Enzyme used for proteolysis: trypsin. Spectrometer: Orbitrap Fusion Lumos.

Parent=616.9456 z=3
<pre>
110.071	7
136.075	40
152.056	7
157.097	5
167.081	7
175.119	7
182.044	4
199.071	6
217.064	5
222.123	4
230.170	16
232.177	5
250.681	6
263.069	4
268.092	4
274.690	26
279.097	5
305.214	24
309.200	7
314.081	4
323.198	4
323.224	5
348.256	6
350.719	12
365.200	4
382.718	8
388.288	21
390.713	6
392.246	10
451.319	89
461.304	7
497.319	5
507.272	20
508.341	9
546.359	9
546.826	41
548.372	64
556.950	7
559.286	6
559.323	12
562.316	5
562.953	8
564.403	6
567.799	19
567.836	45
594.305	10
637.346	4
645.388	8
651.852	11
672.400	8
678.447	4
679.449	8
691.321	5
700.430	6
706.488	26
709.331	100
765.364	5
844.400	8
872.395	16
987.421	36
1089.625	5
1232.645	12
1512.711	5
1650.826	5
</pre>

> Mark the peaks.
| m/z | ion |
|---|---|
| 451.319 | y1+ |
| 548.372 | y2+ |
| 274.690 | y2++ |
| 392.246 | b1+ |
| 507.272 | b2+ |
| 594.305 | b3+ |
| 709.331 | b4+ |
| 872.395 | b5+ |
| 987.421 | b6+ |
| 309.200 | y3-H3PO4++ |
| 844.400 | y4-H2O+ |
| 382.718 | y4-H3PO4++ |
| 691.321 | b4-H2O+ |
| 263.069 | int DM[Oxidation] |
| 279.097 | int DY |
| 136.075 | Imm-Y |
| 305.214 | cleaved tag |

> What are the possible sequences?
[TMTpro]-SDSDYDM[Oxidation]S[Phospho]PK[TMTpro] (0.99)

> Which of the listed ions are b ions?
b1, b2, b3, b4, b5 and b6.

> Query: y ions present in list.
y1 and y2.

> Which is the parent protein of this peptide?
3',5'-cyclic-AMP phosphodiesterase 4A (Pde4a, O89084), residues 145 to 154.